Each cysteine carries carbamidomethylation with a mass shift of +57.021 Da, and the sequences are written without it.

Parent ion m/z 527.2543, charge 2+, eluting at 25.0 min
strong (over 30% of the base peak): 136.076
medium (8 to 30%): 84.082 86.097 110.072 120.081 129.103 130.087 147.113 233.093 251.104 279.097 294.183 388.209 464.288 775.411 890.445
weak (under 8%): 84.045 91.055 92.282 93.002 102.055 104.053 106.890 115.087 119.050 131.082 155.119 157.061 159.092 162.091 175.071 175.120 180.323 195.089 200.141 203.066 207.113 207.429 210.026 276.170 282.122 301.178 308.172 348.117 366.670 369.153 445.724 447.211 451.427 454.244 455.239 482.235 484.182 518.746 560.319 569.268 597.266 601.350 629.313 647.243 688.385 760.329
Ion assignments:
147.113 y1
294.183 y2
464.288 y4
601.350 y5
301.178 y5^2
688.385 y6
775.411 y7
388.209 y7^2
890.445 y8
445.724 y8^2
279.097 b2
647.243 b6
760.329 b7
129.103 y1-H2O
130.087 y1-NH3
276.170 y2-H2O
348.117 b3-H2O
251.104 a2
518.746 prec-NH3^2
157.061 internal SS-H2O
175.071 internal SS
195.089 internal HG
203.066 internal DS
282.122 internal SHG
308.172 internal HGI
369.153 internal SSHG
455.239 internal HGIF
84.082 Imm-K-NH3
86.097 Imm-L/I
110.072 Imm-H
120.081 Imm-F
136.076 Imm-Y
Candidates:
1. YDSSHGIFK [secure]
Chemical formula: C48H68N12O15
Error: +1.3 ppm
Share of listed intensity explained: 76%
Precursor neutral mass: 1052.494 Da
Order not fixed by the main ion series: none

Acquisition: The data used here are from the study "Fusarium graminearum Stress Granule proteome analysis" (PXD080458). Source organism: Fusarium graminearum. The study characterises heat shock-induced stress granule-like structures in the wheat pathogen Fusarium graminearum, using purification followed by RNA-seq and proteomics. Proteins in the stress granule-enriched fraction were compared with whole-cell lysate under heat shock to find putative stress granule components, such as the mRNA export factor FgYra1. The sample: extract: stress granule-enriched fraction. Digestion enzyme: trypsin. Instrument: Q Exactive.